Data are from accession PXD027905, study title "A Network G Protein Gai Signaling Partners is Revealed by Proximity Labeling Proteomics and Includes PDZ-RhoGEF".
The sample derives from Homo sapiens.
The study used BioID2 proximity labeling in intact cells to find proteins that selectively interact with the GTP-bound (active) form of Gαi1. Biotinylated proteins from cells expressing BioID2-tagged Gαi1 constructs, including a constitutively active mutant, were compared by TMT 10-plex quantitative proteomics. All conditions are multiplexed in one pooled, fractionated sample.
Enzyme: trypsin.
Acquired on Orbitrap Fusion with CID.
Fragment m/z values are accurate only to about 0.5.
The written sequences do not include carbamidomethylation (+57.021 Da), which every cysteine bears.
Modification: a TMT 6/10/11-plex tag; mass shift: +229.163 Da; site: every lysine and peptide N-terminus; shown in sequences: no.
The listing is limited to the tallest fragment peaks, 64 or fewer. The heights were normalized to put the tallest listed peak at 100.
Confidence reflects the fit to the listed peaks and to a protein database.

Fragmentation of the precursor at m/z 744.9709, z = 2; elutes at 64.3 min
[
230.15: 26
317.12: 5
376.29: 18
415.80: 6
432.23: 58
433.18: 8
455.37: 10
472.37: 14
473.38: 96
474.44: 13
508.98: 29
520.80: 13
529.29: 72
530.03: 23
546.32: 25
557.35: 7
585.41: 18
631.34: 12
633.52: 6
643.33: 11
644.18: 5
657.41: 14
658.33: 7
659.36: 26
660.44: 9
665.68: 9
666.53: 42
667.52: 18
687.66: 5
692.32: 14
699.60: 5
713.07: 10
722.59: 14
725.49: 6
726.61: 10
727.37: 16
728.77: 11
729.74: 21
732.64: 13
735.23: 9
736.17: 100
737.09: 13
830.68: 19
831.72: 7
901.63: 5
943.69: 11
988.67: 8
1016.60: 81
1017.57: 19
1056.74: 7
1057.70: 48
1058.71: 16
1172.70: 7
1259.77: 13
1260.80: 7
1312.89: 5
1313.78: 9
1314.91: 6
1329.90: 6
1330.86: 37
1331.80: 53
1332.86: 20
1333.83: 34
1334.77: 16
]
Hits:
1. SDNIKPK: almost certain, 99%
Calculated mass: 1487.9280 Da
Mass error: -0.5 ppm
Explained intensity: 56%
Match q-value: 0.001
Measured neutral mass: 1487.927 Da
Residues the ladder does not order: none
Interpreted peaks: 376.29 is y1 +K, 473.38 is y2 +P, 830.68 is y3 +K, 943.69 is y4 +I, 472.37 is y4^2, 1057.70 is y5 +N, 1172.70 is y6 +D, 317.12 is b1 +S, 432.23 is b2 +D, 546.32 is b3 +N, 659.36 is b4 +I, 1016.60 is b5 +K, 508.98 is b5^2, 557.35 is b6^2 +P, 455.37 is y2-H2O, 631.34 is a4, 988.67 is a5, 529.29 is b3-NH3 or y5^2, 736.17 is parent-H2O^2, 433.18 is b2 13C, 474.44 is y2 13C, 660.44 is b4 13C, 831.72 is y3 13C, 1017.57 is b5 13C, 1058.71 is y5 13C